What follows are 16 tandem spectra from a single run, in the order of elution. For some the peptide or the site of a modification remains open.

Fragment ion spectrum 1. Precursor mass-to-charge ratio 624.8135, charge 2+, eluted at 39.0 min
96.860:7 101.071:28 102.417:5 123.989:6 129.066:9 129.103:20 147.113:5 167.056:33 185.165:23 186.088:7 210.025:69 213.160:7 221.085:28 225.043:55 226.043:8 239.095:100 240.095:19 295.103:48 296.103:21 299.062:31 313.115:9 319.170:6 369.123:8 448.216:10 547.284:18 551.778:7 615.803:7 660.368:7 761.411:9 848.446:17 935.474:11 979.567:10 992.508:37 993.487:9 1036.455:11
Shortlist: {"AGQGSSTLVESGR": "99%"}
Fragment matches: 101.071 a2; 129.066 b2; 240.095 b3-NH3; 319.170 y3; 448.216 y4; 547.284 y5; 551.778 y11-H2O^2; 615.803 precursor-H2O^2; 660.368 y6; 761.411 y7; 848.446 y8; 935.474 y9; 992.508 y10

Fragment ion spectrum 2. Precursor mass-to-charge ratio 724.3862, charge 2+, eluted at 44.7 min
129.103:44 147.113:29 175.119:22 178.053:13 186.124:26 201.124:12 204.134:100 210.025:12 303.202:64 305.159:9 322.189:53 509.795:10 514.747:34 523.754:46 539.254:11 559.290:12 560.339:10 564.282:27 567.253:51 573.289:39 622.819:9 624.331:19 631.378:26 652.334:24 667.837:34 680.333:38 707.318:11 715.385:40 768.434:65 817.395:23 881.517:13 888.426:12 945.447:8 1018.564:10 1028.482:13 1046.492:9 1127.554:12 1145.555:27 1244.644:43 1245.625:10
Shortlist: {"LSGGDHIHAGTVVGK": "99%"}
Fragment matches: 129.103 y1-H2O; 147.113 y1; 186.124 y2-H2O; 201.124 b2; 204.134 y2; 303.202 y3; 322.189 internal-IHA; 509.795 y10^2; 514.747 b11-H2O^2; 523.754 b11^2; 539.254 a6; 560.339 y6; 564.282 b12-H2O^2; 567.253 b6; 573.289 b12^2; 622.819 b13^2; 624.331 y13^2; 631.378 y7; 667.837 y14^2; 680.333 b7; 715.385 precursor-H2O^2; 768.434 y8; 817.395 b8; 881.517 y9; 888.426 b9; 945.447 b10; 1018.564 y10; 1028.482 b11-H2O; 1046.492 b11; 1127.554 b12-H2O; 1145.555 b12; 1244.644 b13

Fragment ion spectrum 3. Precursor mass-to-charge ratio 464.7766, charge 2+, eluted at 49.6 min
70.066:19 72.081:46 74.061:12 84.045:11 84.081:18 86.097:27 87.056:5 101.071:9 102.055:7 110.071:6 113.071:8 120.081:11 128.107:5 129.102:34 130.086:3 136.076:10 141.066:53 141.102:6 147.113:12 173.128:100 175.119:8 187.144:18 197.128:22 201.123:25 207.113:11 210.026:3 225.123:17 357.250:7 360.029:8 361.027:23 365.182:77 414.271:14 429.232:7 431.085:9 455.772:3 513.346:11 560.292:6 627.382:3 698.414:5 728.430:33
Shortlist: {"TVTNVGPIK": "99%"}
Fragment matches: 70.066 immonium P; 72.081 immonium V; 74.061 a1; 84.081 immonium K-NH3; 86.097 immonium L/I; 87.056 immonium N; 129.102 y1-H2O; 130.086 y1-NH3; 147.113 y1; 173.128 a2; 201.123 b2; 357.250 y3; 414.271 y4; 455.772 precursor-H2O^2; 627.382 y6; 728.430 y7

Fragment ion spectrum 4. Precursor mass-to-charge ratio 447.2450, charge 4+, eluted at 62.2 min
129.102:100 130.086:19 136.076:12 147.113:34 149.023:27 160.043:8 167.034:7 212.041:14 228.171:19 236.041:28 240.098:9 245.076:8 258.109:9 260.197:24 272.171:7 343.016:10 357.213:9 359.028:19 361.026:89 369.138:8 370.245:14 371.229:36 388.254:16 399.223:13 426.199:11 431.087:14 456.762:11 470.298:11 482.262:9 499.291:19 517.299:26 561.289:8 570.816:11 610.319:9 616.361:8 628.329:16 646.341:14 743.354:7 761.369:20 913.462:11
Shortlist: {"VKELKEQGLDEEQLK": "99%"}
Fragment matches: 129.102 y1-H2O; 130.086 y1-NH3; 147.113 y1; 228.171 b2; 240.098 internal-EQ-H2O; 245.076 internal-DE; 258.109 internal-EQ; 260.197 y2; 357.213 b3; 370.245 y3-H2O; 371.229 y3-NH3; 388.254 y3; 456.762 b8^2; 470.298 b4; 499.291 y4-H2O; 517.299 y4; 570.816 b10^2; 628.329 y5-H2O; 646.341 y5; 743.354 y6-H2O; 761.369 y6; 913.462 y8-H2O

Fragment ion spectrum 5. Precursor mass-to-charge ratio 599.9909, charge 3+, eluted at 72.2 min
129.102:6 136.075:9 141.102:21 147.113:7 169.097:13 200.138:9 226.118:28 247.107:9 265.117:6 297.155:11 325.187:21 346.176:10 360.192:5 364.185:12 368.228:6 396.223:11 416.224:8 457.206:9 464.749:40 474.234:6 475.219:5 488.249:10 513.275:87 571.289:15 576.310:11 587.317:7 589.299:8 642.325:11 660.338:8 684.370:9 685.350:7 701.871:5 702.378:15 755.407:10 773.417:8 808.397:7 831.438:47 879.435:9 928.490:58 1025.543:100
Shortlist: {"APQVYTIPPPKEQMAK": "99%"}
Fragment matches: 129.102 y1-H2O; 136.075 immonium Y; 141.102 a2; 147.113 y1; 169.097 b2; 200.138 y2-H2O; 226.118 internal-PQ; 247.107 internal-YT-H2O; 265.117 internal-YT; 297.155 b3; 325.187 internal-PQV; 346.176 internal-VYT-H2O; 364.185 internal-VYT; 368.228 a4; 396.223 b4; 416.224 y7^2; 464.749 y8^2; 488.249 internal-PQVY; 513.275 y9^2; 576.310 y15^3; 589.299 internal-PQVYT; 642.325 b6-H2O; 660.338 b6; 701.871 y12^2; 702.378 internal-PQVYTI; 755.407 b7-H2O; 773.417 b7; 831.438 y7; 928.490 y8; 1025.543 y9

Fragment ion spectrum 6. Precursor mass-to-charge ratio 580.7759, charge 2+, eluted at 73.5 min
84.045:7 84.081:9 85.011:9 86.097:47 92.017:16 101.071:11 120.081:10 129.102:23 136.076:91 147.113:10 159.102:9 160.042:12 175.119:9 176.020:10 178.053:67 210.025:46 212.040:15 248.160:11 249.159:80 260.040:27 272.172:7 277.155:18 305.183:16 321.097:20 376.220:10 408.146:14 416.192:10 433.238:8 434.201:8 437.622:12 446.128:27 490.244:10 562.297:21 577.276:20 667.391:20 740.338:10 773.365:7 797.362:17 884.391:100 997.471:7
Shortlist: {"YLSGYSSMPR": "99%"}
Fragment matches: 86.097 immonium L/I; 136.076 immonium Y; 175.119 y1; 249.159 a2; 272.172 y2; 277.155 b2; 490.244 y4; 577.276 y5; 740.338 y6; 797.362 y7; 884.391 y8; 997.471 y9

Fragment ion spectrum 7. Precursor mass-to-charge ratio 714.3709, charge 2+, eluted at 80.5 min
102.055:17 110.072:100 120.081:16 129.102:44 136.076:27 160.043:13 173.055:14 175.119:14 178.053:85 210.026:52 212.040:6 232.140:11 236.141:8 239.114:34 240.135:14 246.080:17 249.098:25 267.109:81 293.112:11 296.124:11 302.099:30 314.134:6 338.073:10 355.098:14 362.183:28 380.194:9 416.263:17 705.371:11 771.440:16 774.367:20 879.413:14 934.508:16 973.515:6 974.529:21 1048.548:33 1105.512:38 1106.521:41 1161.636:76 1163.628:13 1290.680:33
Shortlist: {"HELNYNQIALGR": "99%"}
Fragment matches: 102.055 immonium E; 110.072 immonium H; 136.076 immonium Y; 175.119 y1; 232.140 y2; 239.114 a2; 249.098 b2-H2O; 267.109 b2; 362.183 b3-H2O; 380.194 b3; 416.263 y4; 705.371 precursor-H2O^2; 771.440 y7; 934.508 y8; 1048.548 y9; 1161.636 y10; 1290.680 y11

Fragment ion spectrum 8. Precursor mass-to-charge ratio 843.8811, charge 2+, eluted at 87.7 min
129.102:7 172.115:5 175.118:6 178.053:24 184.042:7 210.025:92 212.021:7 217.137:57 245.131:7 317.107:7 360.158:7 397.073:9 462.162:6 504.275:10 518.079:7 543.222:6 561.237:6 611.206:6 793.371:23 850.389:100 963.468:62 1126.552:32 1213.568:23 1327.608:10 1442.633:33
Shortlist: {"MIDNSYLGSSDEVTR": "90%"}
Fragment matches: 175.118 y1; 217.137 a2; 245.131 b2; 317.107 internal-DNS; 360.158 b3; 504.275 y4; 543.222 b5-H2O; 561.237 b5; 793.371 y7; 850.389 y8; 963.468 y9; 1213.568 y11; 1327.608 y12; 1442.633 y13

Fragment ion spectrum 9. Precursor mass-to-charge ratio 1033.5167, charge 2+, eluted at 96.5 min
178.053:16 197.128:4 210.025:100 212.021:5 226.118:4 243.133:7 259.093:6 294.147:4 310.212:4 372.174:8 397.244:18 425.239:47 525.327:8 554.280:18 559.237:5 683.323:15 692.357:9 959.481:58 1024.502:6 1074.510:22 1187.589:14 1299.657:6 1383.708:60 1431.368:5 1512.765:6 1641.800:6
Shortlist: {"[-17.0265]-QTVIEEPVIDPNSGEKAEK": "90%"}
Fragment matches: 197.128 internal-PV; 243.133 internal-IE; 259.093 internal-EE; 294.147 b3-H2O; 310.212 internal-PVI; 372.174 internal-IEE; 397.244 a4; 425.239 b4; 554.280 b5; 683.323 b6; 692.357 y13^2; 959.481 y9; 1024.502 precursor-H2O^2; 1074.510 y10; 1187.589 y11; 1383.708 y13; 1512.765 y14; 1641.800 y15

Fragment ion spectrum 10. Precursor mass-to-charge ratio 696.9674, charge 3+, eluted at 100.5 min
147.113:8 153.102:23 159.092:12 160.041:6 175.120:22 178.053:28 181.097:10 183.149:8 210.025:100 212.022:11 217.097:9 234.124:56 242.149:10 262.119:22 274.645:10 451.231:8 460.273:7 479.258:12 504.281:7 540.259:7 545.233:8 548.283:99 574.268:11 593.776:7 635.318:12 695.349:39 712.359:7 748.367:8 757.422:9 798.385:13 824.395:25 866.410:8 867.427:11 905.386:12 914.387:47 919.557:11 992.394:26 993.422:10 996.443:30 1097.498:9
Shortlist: {"NFSARDDGETGDEFPFER": "90%"}
Fragment matches: 175.120 y1; 234.124 a2; 262.119 b2; 274.645 y4^2; 451.231 y3; 548.283 y4; 695.349 y5; 824.395 y6; 905.386 y16-H2O^2; 914.387 y16^2; 996.443 y8; 1097.498 y9

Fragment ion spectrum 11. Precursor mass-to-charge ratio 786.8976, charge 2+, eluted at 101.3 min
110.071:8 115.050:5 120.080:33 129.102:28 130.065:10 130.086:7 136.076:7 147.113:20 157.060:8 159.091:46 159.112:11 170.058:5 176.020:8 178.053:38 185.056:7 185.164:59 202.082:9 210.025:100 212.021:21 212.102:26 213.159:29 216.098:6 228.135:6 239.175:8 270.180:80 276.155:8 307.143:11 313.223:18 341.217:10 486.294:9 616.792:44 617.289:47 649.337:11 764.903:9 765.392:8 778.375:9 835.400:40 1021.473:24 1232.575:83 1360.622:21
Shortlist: {"LVGAPNWGEC[+57.0215]SALAK": "99%"}
Fragment matches: 129.102 y1-H2O; 130.086 y1-NH3; 147.113 y1; 159.091 immonium W; 185.164 a2; 212.102 internal-PN; 213.159 b2; 228.135 internal-VGA; 270.180 b3; 313.223 y3-H2O; 341.217 b4; 616.792 y11^2; 617.289 y11^2 isotope; 649.337 y6; 778.375 y7; 835.400 y8; 1021.473 y9; 1232.575 y11; 1360.622 y13

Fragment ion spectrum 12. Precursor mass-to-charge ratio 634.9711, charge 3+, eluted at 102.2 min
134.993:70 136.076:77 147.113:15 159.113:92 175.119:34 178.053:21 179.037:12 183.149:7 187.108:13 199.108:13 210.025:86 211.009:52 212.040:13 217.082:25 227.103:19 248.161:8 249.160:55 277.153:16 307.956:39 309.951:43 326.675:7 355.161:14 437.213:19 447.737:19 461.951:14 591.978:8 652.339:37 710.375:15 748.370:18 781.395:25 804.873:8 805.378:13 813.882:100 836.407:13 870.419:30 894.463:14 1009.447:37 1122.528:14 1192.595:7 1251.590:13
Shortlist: {"YLC[+57.0215]DRVSDLESKFDR": "99%"}
Fragment matches: 136.076 immonium Y; 159.113 internal-VS-CO; 175.119 y1; 187.108 internal-VS; 217.082 internal-ES; 249.160 a2; 277.153 b2; 326.675 y5^2; 437.213 y3; 447.737 y7^2; 652.339 y5; 781.395 y6; 804.873 y13-H2O^2; 805.378 y13-NH3^2; 813.882 y13^2; 870.419 y14^2; 894.463 y7; 1009.447 b8; 1122.528 b9; 1251.590 b10

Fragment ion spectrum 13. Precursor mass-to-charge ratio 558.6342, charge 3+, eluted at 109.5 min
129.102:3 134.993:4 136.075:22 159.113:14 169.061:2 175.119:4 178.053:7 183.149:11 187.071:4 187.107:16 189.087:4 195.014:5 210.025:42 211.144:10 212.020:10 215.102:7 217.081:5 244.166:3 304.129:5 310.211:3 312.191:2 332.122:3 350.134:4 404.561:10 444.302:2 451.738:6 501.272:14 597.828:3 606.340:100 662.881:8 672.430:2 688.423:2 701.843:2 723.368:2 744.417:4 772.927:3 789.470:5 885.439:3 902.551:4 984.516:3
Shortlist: {"EGYLPLVAEEERIR": "99%"}
Fragment matches: 136.075 immonium Y; 169.061 b2-H2O; 175.119 y1; 183.149 internal-LP-CO; 187.071 b2; 211.144 internal-LP; 310.211 internal-PLV; 332.122 b3-H2O; 350.134 b3; 444.302 y3; 451.738 y7^2; 501.272 y8^2; 597.828 y10-NH3^2; 606.340 y10^2; 662.881 y11^2; 744.417 y12^2; 772.927 y13^2; 885.439 y7-NH3; 984.516 y8-NH3

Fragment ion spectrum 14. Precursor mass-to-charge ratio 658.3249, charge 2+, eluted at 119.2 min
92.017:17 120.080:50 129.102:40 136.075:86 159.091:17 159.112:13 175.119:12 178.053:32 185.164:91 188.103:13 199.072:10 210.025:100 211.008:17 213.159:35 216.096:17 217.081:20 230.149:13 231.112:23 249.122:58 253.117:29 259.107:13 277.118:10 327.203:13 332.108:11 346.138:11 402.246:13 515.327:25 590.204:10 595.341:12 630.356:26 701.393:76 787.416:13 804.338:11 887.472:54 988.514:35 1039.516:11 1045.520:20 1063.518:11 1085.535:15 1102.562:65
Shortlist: {"EFSEDLTKLYA": "90%"}
Fragment matches: 120.080 immonium F; 136.075 immonium Y; 249.122 a2; 253.117 y2; 259.107 b2-H2O; 277.118 b2; 332.108 internal-SED; 346.138 b3-H2O; 590.204 b5-H2O; 595.341 y5; 804.338 b7-H2O; 1039.516 y9; 1045.520 b9-H2O; 1063.518 b9
Likely interfering peptide: VINTWADIINR (2+), giving 175.119 y1; 213.159 b2; 327.203 b3; 402.246 y3; 515.327 y4; 630.356 y5; 701.393 y6; 887.472 y7; 988.514 y8; 1102.562 y9

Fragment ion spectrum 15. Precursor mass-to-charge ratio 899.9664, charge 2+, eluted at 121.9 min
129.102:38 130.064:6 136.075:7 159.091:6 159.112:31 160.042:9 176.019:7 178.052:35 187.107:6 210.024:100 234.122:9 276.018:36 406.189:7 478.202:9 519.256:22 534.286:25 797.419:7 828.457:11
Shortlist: {"NFKEIDEYLLKQTSA": "60%", "none of these": "40%"}
Fragment matches: 136.075 immonium Y; 234.122 a2; 406.189 y4; 519.256 b4; 534.286 y5

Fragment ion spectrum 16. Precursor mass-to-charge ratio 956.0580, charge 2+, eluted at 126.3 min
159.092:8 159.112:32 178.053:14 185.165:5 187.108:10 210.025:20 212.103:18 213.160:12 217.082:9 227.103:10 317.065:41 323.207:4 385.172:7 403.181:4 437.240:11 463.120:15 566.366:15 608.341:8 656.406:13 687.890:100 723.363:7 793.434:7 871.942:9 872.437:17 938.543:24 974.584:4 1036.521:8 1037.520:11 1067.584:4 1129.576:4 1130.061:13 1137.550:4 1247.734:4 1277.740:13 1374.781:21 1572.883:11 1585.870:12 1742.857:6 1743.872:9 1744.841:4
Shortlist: {"VLLPNPPIEPGQPAISIR": "90%"}
Fragment matches: 185.165 a2; 213.160 b2; 437.240 internal-PPIE; 656.406 y6; 687.890 y13^2; 793.434 y15^2; 938.543 y9; 1067.584 y10; 1374.781 y13; 1585.870 y15

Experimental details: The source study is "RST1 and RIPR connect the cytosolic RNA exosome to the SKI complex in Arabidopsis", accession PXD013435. Sample origin: Arabidopsis thaliana. Conditions of this sample: strain: Col-0; material: flower buds. Protein digestion was performed with trypsin. MS/MS acquired on Q Exactive.